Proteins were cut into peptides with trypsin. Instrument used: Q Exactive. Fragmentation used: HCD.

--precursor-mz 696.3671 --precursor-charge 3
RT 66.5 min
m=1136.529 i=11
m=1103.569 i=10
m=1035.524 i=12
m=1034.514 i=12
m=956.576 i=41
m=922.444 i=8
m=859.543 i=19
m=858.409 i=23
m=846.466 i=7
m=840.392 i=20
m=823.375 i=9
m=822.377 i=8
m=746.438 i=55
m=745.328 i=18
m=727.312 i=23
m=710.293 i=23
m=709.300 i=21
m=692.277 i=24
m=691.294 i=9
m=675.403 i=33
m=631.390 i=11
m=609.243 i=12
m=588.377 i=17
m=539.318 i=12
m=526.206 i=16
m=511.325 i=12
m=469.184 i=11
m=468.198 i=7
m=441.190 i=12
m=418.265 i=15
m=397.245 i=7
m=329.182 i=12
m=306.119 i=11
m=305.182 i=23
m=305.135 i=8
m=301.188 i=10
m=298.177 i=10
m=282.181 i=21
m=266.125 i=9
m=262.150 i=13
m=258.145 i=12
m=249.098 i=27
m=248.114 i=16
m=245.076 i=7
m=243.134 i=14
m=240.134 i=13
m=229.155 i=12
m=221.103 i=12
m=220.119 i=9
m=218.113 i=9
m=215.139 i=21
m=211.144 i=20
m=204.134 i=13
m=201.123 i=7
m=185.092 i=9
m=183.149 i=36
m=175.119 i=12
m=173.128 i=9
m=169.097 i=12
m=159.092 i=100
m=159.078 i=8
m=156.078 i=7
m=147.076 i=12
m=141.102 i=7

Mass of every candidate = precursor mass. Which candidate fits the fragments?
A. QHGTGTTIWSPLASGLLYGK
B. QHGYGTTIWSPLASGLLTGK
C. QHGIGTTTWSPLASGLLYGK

The answer is B. Matching the b and y ions to the spectrum gives 2 for A, 10 for B and 2 for C.

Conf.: 0.99
Peak identities:
159.078 → int. GT
159.092 → imm W
183.149 → int. PL-CO
185.092 → int. SP
201.123 → y4-NH3++
204.134 → y2
211.144 → int. PL
215.139 → int. TI
240.134 → int. SGL-H2O
248.114 → b2-H2O
249.098 → b2-NH3
258.145 → int. SGL
266.125 → b2
282.181 → int. PLA
298.177 → int. SPL
305.135 → b3-H2O
305.182 → y3
306.119 → b3-NH3
329.182 → int. LASG
418.265 → y4
468.198 → b4-H2O
469.184 → b4-NH3
526.206 → b5-NH3
539.318 → int. PLASGL
588.377 → y6
675.403 → y7
727.312 → b7-H2O
745.328 → b7
746.438 → y8
840.392 → b8-H2O
858.409 → b8
956.576 → y10